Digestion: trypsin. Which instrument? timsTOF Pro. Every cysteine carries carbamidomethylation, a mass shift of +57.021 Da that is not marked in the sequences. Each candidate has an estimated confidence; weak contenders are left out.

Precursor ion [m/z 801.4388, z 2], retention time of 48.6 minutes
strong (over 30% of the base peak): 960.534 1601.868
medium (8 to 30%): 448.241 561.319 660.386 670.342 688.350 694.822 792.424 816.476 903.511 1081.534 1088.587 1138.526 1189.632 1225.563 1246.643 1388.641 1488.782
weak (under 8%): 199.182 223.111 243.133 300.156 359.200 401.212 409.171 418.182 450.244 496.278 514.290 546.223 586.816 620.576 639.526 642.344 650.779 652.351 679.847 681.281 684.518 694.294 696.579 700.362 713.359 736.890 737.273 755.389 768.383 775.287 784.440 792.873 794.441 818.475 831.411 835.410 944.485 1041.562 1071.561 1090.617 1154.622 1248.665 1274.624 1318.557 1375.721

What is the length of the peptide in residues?
It has 16 residues.

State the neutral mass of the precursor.
(m/z − 1.00728) × 2 = 1600.863 Da.

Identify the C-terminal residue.
Residue: lysine (K).

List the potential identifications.
LLEGTQGSGVVLAETK (confidence 99%)

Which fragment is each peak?
a2 = 199.182, int LE = 243.133, int LEG = 300.156, y4 = 448.241, b5-H2O = 496.278, b5 = 514.290, y5 = 561.319, y12-NH3++ = 586.816, b6 = 642.344, y6 = 660.386, y14-NH3++ = 679.847, y14++ = 688.350, b8-H2O = 768.383, p-H2O++ = 792.424, y8 = 816.476, y9 = 903.511, y10 = 960.534, b11 = 1041.562, y11-NH3 = 1071.561, y11 = 1088.587, b12 = 1154.622, y12 = 1189.632, y13 = 1246.643, y14 = 1375.721, y15 = 1488.782, p = 1601.868

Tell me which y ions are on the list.
y4, y5, y6, y8, y9, y10, y11, y12, y13, y14 and y15.

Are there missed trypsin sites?
None were missed.

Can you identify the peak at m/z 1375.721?
What appears at m/z 1375.721 is y14, namely the last 14 residues (EGTQGSGVVLAETK), charge 1+.